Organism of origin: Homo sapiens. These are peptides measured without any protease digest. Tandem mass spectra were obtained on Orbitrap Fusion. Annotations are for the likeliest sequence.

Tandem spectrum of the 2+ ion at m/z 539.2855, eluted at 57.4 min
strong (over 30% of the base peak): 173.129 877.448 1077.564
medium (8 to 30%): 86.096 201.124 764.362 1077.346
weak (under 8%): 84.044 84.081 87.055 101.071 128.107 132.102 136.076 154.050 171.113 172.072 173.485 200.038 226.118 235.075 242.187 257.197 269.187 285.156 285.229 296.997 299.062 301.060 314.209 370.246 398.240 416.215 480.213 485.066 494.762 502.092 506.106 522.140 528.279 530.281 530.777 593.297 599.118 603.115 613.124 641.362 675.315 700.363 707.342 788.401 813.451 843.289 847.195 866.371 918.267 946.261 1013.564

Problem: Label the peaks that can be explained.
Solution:
| m/z | ion |
|---|---|
| 84.081 | K-NH3 immonium |
| 86.096 | L/I immonium |
| 87.055 | N immonium |
| 171.113 | internal LG |
| 172.072 | internal GN |
| 173.129 | a(2) |
| 201.124 | b(2) |
| 242.187 | internal LK |
| 285.156 | internal LGN |
| 314.209 | b(3) |
| 398.240 | internal ILGN |
| 416.215 | y(4)-CH4SO |
| 480.213 | y(4) |
| 494.762 | b(9)++ |
| 530.281 | precursor-H2O++ |
| 530.777 | precursor-NH3++ |
| 593.297 | y(5) |
| 700.363 | y(7)-CH4SO |
| 707.342 | y(6) |
| 764.362 | y(7) |
| 813.451 | y(8)-CH4SO |
| 877.448 | y(8) |
| 1077.564 | precursor |

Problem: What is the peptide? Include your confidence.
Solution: SILGNLKDM[Oxidation]A [high, 99%]

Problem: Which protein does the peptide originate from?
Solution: Synaptosomal-associated protein 23 (SNAP23, O00161), residues 161 to 170.